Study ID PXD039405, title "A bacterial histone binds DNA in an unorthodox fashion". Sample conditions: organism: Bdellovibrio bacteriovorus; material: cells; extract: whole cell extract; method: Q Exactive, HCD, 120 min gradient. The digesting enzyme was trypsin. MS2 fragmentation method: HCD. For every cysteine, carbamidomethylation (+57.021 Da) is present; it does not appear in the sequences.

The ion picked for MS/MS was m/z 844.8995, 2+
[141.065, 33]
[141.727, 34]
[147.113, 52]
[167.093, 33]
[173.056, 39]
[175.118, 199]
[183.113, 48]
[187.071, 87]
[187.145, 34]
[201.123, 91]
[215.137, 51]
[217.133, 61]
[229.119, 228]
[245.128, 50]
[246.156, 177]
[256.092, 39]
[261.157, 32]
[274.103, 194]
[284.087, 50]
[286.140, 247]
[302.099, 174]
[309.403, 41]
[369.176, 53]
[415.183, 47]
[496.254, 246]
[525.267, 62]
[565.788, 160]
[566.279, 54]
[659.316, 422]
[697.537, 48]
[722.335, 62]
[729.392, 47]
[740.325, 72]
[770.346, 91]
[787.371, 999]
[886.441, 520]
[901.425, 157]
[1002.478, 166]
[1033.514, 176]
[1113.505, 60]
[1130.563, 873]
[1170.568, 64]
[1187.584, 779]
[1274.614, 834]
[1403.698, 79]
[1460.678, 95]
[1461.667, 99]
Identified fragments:
173.056 internal-DG
175.118 y1+
187.071 internal-GE
201.123 a2+
217.133 internal-PF-CO
229.119 b2+
245.128 internal-PF
246.156 y2+
256.092 internal-GES-H2O
274.103 internal-GES
284.087 internal-DGE-H2O
286.140 b3+
302.099 internal-DGE
415.183 b4+
496.254 y4+
565.788 y9++
659.316 y5+
722.335 y13-NH3++
770.346 y6-NH3+
787.371 y6+
886.441 y7+
1033.514 y8+
1130.563 y9+
1170.568 y10-NH3+
1187.584 y10+
1274.614 y11+
1460.678 y13+
Peptide: LDGESGPFVQYSYAR
Match confidence: 0.99
Chemical formula: C76H109N19O25
Precursor error: +0.1 ppm
Matched intensity: 85%
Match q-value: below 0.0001
Protein match: Arginine--tRNA ligase (argS, Q6MLI2)
Taxon: Bdellovibrio bacteriovorus
Order not fixed by the main ion series: L1-D2, S12-Y13